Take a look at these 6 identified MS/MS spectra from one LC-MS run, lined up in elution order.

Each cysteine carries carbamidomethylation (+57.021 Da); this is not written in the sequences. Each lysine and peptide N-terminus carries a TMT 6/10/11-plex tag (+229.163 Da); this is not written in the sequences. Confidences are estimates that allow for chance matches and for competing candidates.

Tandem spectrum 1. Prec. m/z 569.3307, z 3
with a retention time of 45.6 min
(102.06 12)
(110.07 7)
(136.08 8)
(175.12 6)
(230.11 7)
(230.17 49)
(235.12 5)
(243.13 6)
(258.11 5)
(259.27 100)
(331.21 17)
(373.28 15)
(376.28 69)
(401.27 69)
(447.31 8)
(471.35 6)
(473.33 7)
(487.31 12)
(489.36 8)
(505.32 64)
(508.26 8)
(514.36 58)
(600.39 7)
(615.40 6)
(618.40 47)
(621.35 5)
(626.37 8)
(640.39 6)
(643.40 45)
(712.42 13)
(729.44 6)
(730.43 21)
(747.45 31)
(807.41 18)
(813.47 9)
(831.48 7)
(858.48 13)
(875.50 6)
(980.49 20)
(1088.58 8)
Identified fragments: E immonium = 102.06; intact tag = 230.17; y1 = 376.28; y2-H2O = 471.35; y2 = 489.36; y3-H2O = 600.39; y3 = 618.40; y4-H2O = 729.44; y4 = 747.45; b5-H2O = 813.47; b5 = 831.48; y5-NH3 = 858.48; y5 = 875.50; b7 = 1088.58
ID: AVRQM[+15.9949]QEELK
Certainty: strong, 90%
Theoretical neutral mass: 1704.9598 Da | Bond coverage: 5 of 9 | Neutral mass: 1704.970 Da

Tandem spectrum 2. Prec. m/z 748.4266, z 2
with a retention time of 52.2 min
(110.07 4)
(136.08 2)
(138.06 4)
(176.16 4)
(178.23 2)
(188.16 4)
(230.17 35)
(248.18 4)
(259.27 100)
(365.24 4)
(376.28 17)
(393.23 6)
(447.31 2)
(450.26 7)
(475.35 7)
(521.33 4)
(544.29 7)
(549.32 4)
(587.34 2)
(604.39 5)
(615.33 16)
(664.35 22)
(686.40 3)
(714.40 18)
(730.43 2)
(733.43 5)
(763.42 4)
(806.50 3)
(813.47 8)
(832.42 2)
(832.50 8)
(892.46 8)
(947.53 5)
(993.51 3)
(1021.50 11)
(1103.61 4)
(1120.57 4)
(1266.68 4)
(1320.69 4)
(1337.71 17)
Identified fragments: Y immonium = 136.08; intact tag = 230.17; a1 = 365.24; y1 = 376.28; b1 = 393.23; b2 = 450.26; y2 = 475.35; a3 = 521.33; b3 = 549.32; y3 = 604.39; b4 = 664.35; y4 = 733.43; b5 = 763.42; y5 = 832.50; b6 = 892.46; y6 = 947.53; a7 = 993.51; b7 = 1021.50; y8 = 1103.61; b8 = 1120.57
ID: YGVDVEEVK
Certainty: very strong, 99%
Theoretical neutral mass: 1494.8336 Da | Bond coverage: 8 of 8 | Neutral mass: 1494.839 Da

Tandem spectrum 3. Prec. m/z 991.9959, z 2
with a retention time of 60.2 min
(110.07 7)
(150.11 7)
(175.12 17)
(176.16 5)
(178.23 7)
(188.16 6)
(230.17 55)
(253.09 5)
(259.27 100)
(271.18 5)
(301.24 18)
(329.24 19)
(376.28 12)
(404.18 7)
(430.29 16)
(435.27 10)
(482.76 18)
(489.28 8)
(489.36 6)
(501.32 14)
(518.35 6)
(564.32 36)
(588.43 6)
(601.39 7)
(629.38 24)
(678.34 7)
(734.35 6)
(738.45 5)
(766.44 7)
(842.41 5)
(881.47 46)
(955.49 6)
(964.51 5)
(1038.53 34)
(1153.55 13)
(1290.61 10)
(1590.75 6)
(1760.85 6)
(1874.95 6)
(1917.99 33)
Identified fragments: H immonium = 110.07; y1 = 175.12; intact tag = 230.17; y2-NH3 = 271.18; a1 = 301.24; b1 = 329.24; b2 = 430.29; y3 = 435.27; b3 = 501.32; y4 = 564.32; a4 = 601.39; b4 = 629.38; a5 = 738.45; b5 = 766.44; y6 = 842.41; b6 = 881.47; y7 = 955.49; b7-CH4SO = 964.51; y8-CH4SO = 1038.53; y9-CH4SO = 1153.55; y10-CH4SO = 1290.61; y13-CH4SO = 1590.75
ID: VTAQHDM[+15.9949]IYDEFIR
Certainty: very strong, 99%
Theoretical neutral mass: 1981.9771 Da | Bond coverage: 11 of 13 | Neutral mass: 1981.977 Da

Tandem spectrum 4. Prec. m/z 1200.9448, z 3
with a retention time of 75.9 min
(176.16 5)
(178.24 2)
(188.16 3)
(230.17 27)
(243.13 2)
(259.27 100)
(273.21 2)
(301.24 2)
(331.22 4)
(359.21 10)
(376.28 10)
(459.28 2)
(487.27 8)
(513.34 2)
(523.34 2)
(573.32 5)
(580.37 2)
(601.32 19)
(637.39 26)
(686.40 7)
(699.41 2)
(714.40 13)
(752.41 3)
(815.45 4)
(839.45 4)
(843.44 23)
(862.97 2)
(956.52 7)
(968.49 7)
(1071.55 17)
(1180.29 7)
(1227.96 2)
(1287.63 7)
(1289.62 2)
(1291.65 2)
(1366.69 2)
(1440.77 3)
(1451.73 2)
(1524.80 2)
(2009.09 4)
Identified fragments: intact tag = 230.17; int IE = 243.13; a1 = 331.22; b1 = 359.21; y1 = 376.28; a2 = 459.28; b2 = 487.27; y2 = 523.34; a3 = 573.32; y3 = 580.37; b3 = 601.32; y4 = 637.39; a4 = 686.40; b4 = 714.40; y5 = 752.41; a5 = 815.45; y6 = 839.45; b5 = 843.44; b6 = 956.52; y7 = 968.49; b7 = 1071.55; b9 = 1287.63; y9 = 1440.77
ID: EQNIEIDSEIEGQVSLM[+15.9949]KDESDGGFK
Certainty: very strong, 99%
Theoretical neutral mass: 3599.8121 Da | Bond coverage: 16 of 25 | Neutral mass: 3599.813 Da

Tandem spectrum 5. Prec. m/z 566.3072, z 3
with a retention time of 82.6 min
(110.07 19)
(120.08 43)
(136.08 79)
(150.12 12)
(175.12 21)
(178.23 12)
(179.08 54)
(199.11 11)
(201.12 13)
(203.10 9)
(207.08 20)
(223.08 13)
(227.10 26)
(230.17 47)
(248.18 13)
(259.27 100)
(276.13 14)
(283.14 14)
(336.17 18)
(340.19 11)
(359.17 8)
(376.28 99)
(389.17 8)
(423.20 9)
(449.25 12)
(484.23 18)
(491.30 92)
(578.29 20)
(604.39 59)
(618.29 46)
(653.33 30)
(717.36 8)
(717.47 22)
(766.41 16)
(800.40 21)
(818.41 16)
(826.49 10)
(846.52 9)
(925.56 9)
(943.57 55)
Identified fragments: Y immonium = 136.08; y1 = 175.12; intact tag = 230.17; b4 = 618.29; y5 = 653.33; b5 = 717.36; y6 = 766.41; b6-H2O = 800.40; b6 = 818.41
ID: SGEDVTLLSYLDR
Certainty: strong, 90%
Theoretical neutral mass: 1695.8882 Da | Bond coverage: 6 of 12 | Neutral mass: 1695.900 Da

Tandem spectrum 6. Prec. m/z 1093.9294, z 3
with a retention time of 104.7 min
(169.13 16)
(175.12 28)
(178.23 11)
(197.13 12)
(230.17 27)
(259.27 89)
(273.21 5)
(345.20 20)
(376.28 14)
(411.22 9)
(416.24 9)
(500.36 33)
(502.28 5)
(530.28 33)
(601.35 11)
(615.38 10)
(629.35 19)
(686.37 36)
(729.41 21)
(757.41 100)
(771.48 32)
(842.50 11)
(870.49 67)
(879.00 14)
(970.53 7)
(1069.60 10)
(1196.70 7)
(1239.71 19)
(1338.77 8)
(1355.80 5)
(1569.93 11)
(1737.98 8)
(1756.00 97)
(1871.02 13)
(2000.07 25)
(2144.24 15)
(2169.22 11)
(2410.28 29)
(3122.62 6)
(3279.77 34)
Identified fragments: int PV-CO = 169.13; y1 = 175.12; int PV = 197.13; intact tag = 230.17; b1 = 345.20; int PVVD = 411.22; b2 = 416.24; y4 = 500.36; a3 = 502.28; b3 = 530.28; a4 = 601.35; y5 = 615.38; b4 = 629.35; b5 = 686.37; a6 = 729.41; b6 = 757.41; y6 = 771.48; a7 = 842.50; b7 = 870.49; y8-NH3 = 970.53; y9-NH3 = 1069.60; y11-NH3 = 1239.71; y12-NH3 = 1338.77; y12 = 1355.80; y14 = 1569.93; y16-H2O = 1737.98; y16 = 1756.00; y17 = 1871.02; y18 = 2000.07; y22 = 2410.28; precursor = 3279.77
ID: DANVGAIPVVDEDGETLVGIVTDRDLVLR
Certainty: very strong, 99%
Theoretical neutral mass: 3278.7561 Da | Bond coverage: 16 of 28 | Neutral mass: 3278.766 Da

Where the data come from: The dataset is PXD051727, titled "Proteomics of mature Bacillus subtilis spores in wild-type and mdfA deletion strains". Sample: Bacillus subtilis PY79. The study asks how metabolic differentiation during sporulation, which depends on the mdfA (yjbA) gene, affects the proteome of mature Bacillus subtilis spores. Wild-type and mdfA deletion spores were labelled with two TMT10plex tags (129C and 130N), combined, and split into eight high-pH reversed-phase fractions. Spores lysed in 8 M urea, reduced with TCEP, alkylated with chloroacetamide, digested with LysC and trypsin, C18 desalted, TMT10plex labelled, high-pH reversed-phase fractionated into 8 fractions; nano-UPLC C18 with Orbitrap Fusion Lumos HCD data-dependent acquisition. The protein sample was treated with trypsin for digestion.